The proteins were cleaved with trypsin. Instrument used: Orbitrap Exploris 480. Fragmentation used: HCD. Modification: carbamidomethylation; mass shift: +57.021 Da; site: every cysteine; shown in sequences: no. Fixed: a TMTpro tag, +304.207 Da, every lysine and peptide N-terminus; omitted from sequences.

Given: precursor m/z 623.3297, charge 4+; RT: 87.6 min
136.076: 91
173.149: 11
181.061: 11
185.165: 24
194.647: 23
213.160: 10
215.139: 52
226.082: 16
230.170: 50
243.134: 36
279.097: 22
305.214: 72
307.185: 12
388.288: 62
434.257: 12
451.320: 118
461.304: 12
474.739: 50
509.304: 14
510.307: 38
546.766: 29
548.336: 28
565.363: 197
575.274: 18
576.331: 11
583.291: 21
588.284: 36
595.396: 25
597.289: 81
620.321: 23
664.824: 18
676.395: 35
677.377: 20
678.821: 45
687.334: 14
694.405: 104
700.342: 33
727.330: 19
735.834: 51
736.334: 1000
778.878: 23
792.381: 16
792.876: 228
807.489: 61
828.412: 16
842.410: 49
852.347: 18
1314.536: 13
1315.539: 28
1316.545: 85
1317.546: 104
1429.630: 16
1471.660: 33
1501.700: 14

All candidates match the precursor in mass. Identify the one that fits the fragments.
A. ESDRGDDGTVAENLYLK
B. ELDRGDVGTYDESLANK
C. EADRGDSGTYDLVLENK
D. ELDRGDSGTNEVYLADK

EADRGDSGTYDLVLENK, option C. Matched b and y ions stand at 2 for A, 3 for B, 14 for C and 2 for D.

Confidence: secure
Interpreted peaks:
mz,ion
451.32,y1
565.36,y2
694.41,y3
807.49,y4
434.26,b1
620.32,b3
474.74,b6²⁺
546.77,b8²⁺
597.29,b9²⁺
678.82,b10²⁺
1471.66,b11
736.33,b11²⁺
792.88,b12²⁺
842.41,b13²⁺
548.34,y2-NH3
676.40,y3-H2O
677.38,y3-NH3
588.28,b9-H2O²⁺
727.33,b11-H2O²⁺
185.17,int LV-CO
213.16,int LV
215.14,int LE-CO
243.13,int LE
279.10,int YD
136.08,Y immonium
305.21,intact tag